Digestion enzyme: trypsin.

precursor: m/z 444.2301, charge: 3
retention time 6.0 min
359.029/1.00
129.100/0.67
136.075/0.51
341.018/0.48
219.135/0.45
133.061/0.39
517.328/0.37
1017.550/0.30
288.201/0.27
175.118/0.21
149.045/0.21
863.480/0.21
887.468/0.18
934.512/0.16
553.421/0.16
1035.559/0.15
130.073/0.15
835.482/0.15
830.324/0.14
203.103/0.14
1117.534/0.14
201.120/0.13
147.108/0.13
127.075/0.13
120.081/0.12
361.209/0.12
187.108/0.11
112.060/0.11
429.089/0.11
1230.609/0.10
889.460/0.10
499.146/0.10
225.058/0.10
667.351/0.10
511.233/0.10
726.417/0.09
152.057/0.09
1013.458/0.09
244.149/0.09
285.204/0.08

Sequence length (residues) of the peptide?
Number of residues: 11.

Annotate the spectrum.
133.061 (y1+), 726.417 (b6+), 863.480 (b7+), 934.512 (b8+), 1035.559 (b9+), 1017.550 (b9-H2O+), 835.482 (a7+), 136.075 (Imm-Y)

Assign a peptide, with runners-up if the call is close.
{"KLEVQQHATYN": 0.99}

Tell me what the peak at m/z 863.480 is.
Ion: b7+. m/z: 863.480. Corresponds to the first 7 residues (KLEVQQH), charge 1+.

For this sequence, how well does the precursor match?
The m/z should be 444.2298 in theory, so the error is +0.6 ppm.